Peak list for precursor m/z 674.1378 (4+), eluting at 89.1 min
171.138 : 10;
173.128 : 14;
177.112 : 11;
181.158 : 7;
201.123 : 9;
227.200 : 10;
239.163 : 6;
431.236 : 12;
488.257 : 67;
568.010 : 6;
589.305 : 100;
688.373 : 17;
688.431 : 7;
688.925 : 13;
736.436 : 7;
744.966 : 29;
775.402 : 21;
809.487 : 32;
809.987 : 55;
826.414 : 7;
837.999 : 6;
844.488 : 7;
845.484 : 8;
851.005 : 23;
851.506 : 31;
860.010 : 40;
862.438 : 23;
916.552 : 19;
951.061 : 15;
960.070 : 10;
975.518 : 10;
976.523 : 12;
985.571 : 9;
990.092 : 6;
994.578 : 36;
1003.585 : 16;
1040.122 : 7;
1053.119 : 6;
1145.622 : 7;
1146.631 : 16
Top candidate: LPAEERRLLLLAIETLSSVTGAQGR (prob. 0.90)
Chemical formula: C117H205N35O37
Monoisotopic mass: 2692.5236 Da
Precursor mass error: -0.5 ppm
Share of listed intensity explained: 79%
Order taken from the database: L1-A12, A22-R25
Annotation:
LS-CO internal: 173.128
LS internal: 201.123
y4: 431.236
y5: 488.257
y6: 589.305
y7: 688.373
b12^2+: 688.431
b13^2+: 744.966
y8: 775.402
b14^2+: 809.487
b14^2+ M+1: 809.987
b15-H2O^2+: 851.005
b15-H2O^2+ M+1: 851.506
b15^2+: 860.010
y9: 862.438
b16^2+: 916.552
b17-H2O^2+: 951.061
b17^2+: 960.070
y10: 975.518
b18-H2O^2+: 994.578
b18^2+: 1003.585
b19^2+: 1053.119

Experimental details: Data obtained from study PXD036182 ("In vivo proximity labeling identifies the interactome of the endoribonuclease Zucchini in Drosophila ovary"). Species: Drosophila melanogaster. Conditions of this sample: material: ovary; extract: streptavidin-enriched biotinylated peptides. Digested with trypsin. MS instrument: Orbitrap Eclipse | fragmentation: HCD.